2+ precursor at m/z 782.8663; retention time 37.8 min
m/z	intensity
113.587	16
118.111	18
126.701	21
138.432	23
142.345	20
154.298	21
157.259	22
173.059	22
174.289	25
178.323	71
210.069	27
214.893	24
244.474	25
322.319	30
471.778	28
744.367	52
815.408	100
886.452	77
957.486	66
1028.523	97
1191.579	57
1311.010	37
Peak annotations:
744.367 y10
815.408 y11
886.452 y12
957.486 y13
1028.523 y14
1191.579 y15
First choice: GMGGAYAAAAGGGGGGGIGR
Probability: 0.90
Alternative assignments: none found
Modifications: none | Share of listed intensity explained: 51% | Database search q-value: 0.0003 | Protein: FGENESH: predicted gene_7.162 protein (FGENESH: predicted gene_7.162, A0A0K3CL34) | Position in protein: 82-101 | Measured neutral mass: 1563.718 Da | Order not fixed by the main ion series: G1-A5, G11-R20

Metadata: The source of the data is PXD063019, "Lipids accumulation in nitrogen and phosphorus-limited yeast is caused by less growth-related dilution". Species listed for the study: Yarrowia lipolytica and Rhodotorula toruloides. The sample: strain: IFO0880; material: cells; method: label-free data-dependent acquisition, Orbitrap Fusion Lumos. The sample was digested using trypsin. For these spectra the fragmentation method was HCD.